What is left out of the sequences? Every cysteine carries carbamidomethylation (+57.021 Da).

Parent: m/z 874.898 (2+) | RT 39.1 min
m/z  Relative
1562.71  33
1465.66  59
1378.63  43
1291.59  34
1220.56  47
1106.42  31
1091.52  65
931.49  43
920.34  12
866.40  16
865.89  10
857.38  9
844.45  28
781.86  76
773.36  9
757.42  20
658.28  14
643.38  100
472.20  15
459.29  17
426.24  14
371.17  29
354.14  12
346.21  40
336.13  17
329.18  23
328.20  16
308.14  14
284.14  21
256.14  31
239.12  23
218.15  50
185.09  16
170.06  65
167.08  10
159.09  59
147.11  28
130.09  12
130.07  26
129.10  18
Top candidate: WPSSAECSSNPSLQAK, probability 99%
Modifications: only the fixed ones
Molecular formula: C73H113N21O27S
Intensity explained: 85%
Backbone bonds with an ion: 14 of 15
Protein's organism: Dicentrarchus labrax
Residues whose order the peaks leave open: P11-S12
Fragment annotation:
y(6) 643.38
y(15)²⁺ 781.86
y(10) 1091.52
immonium W 159.09
y(14) 1465.66
y(2) 218.15
y(11) 1220.56
y(9) 931.49
y(13) 1378.63
y(3) 346.21
y(12) 1291.59
y(15) 1562.71
a(2) 256.14
b(10) 1106.42
b(3) 371.17
y(1) 147.11
y(8) 844.45
y(3)-NH3 329.18
b(2) 284.14
y(7) 757.42
y(1)-H2O 129.10
y(4) 459.29
int. PS 185.09
precursor-H2O²⁺ M+1 866.40
y(3)-H2O 328.20
int. PSSAE 472.20
int. PSLQ 426.24
b(6) 658.28
y(1)-NH3 130.09
precursor-H2O²⁺ 865.89
int. PS-H2O 167.08

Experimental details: Derived from Dicentrarchus labrax. The sample: material: blood serum. The protease here was trypsin. The measurements were made on Orbitrap Exploris 480.